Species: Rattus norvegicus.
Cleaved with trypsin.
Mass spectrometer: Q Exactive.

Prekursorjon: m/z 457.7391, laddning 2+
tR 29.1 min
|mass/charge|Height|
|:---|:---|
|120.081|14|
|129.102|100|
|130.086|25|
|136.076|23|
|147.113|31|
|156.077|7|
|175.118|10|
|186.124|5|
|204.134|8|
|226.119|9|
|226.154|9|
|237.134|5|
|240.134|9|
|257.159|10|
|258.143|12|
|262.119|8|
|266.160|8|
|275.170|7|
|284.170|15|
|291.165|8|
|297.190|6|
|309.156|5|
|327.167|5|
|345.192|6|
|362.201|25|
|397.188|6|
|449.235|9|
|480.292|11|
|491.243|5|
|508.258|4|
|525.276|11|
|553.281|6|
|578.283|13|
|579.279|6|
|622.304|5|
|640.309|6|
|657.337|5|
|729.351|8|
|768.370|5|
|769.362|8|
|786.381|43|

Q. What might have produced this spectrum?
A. {"KGGFYSQK": "near certain, 99%"}

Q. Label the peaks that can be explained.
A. 120.08 -> imm F, 129.10 -> y1-H2O, 130.09 -> y1-NH3, 136.08 -> imm Y, 147.11 -> y1, 186.12 -> b2, 226.12 -> b3-NH3, 258.14 -> y2-NH3, 262.12 -> int(GGF), 275.17 -> y2, 362.20 -> y3, 449.24 -> prec-NH3(2+), 525.28 -> y4, 553.28 -> b5, 622.30 -> b6-H2O, 640.31 -> b6, 729.35 -> y6, 768.37 -> b7, 769.36 -> y7-NH3, 786.38 -> y7

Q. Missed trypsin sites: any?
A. 1, C-terminal to K1.

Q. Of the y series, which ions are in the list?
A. y1, y2, y3, y4, y6 and y7.